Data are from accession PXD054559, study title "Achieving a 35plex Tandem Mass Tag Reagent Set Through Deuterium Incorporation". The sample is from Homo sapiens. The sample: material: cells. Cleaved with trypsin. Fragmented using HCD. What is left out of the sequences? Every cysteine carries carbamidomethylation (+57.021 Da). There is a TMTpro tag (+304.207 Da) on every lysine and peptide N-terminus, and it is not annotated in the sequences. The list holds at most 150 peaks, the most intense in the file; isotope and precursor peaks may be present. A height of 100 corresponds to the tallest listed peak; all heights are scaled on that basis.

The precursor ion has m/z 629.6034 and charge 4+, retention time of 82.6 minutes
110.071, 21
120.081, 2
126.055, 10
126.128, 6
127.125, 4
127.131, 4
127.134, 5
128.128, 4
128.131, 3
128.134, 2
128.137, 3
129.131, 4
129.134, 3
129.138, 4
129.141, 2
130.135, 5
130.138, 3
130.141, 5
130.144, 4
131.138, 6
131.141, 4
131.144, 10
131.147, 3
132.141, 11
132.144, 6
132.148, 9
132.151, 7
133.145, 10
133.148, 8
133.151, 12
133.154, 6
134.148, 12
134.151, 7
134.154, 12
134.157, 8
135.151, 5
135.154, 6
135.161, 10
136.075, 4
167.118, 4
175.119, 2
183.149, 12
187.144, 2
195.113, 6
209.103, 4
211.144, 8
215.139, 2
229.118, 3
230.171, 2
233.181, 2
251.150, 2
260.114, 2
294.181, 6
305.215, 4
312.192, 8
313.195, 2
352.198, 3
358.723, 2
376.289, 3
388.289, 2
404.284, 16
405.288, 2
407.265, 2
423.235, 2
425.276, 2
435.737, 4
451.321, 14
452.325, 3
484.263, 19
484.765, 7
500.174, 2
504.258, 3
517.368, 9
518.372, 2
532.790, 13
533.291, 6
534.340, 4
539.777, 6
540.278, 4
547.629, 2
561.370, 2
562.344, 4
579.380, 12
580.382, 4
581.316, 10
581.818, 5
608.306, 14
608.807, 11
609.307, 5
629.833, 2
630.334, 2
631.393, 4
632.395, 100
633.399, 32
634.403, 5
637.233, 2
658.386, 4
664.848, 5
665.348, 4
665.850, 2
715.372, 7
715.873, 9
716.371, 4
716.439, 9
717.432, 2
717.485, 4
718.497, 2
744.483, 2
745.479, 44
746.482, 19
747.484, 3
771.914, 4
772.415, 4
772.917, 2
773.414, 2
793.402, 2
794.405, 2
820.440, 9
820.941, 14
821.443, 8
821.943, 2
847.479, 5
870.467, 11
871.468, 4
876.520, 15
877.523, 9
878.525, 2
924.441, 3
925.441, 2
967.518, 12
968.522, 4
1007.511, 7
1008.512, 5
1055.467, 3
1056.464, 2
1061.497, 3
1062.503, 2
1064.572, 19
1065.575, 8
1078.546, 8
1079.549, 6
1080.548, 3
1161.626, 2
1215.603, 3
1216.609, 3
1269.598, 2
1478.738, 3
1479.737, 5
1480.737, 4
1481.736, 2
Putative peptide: VLDIMPLTLHACMHQK (99%)
Backbone bonds with an ion: 15 of 15
Protein match: ATP-dependent RNA helicase DDX24 (DDX24, Q9GZR7)
Position in protein: 609-624
Residues whose order the peaks leave open: none
Peak identities: 110.071 imm. H, 126.128 reporter, 127.125 reporter, 127.131 reporter, 127.134 reporter, 128.128 reporter, 128.131 reporter, 128.134 reporter, 128.137 reporter, 129.131 reporter, 129.134 reporter, 129.138 reporter, 129.141 reporter, 130.135 reporter, 130.138 reporter, 130.141 reporter, 130.144 reporter, 131.138 reporter, 131.141 reporter, 131.144 reporter, 131.147 reporter, 132.141 reporter, 132.144 reporter, 132.148 reporter, 132.151 reporter, 133.145 reporter, 133.148 reporter, 133.151 reporter, 133.154 reporter, 134.148 reporter, 134.151 reporter, 134.154 reporter, 134.157 reporter, 135.151 reporter, 135.154 reporter, 135.161 reporter, 183.149 internal-PL-CO, 187.144 internal-LT-CO, 209.103 internal-HA, 211.144 internal-PL, 215.139 internal-LT, 229.118 internal-LD, 251.150 internal-LH, 294.181 internal-PLT-H2O, 305.215 whole tag, 312.192 internal-PLT, 313.195 internal-PLT 13C, 352.198 internal-TLH, 358.723 y3 2+, 376.289 a1, 404.284 b1, 405.288 b1 13C, 423.235 internal-TLHA, 425.276 internal-PLTL, 451.321 y1, 452.325 y1 13C, 500.174 internal-HACM, 504.258 y5 2+, 517.368 b2, 518.372 b2 13C, 539.777 y6 2+, 540.278 y6 2+ 13C, 561.370 y2-H2O, 579.380 y2, 580.382 y2 13C, 608.306 y7 2+, 608.807 y7 2+ 13C, 609.307 y7 2+ 13C2, 632.395 b3, 633.399 b3 13C, 634.403 b3 13C2, 664.848 y8 2+, 665.348 y8 2+ 13C, 665.850 y8 2+ 13C2, 715.372 y9 2+, 715.873 y9 2+ 13C, 716.371 y9 2+ 13C2, 716.439 y3, 717.485 a4, 745.479 b4, 746.482 b4 13C, 747.484 b4 13C2, 771.914 y10 2+, 772.415 y10 2+ 13C, 772.917 y10 2+ 13C2, 773.414 y10 2+ 13C3, 820.440 y11 2+, 820.941 y11 2+ 13C, 821.443 y11 2+ 13C2, 821.943 y11 2+ 13C3, 847.479 y4, 876.520 b5, 877.523 b5 13C, 878.525 b5 13C2, 1007.511 y5, 1008.512 y5 13C, 1078.546 y6, 1079.549 y6 13C, 1080.548 y6 13C2, 1215.603 y7, 1216.609 y7 13C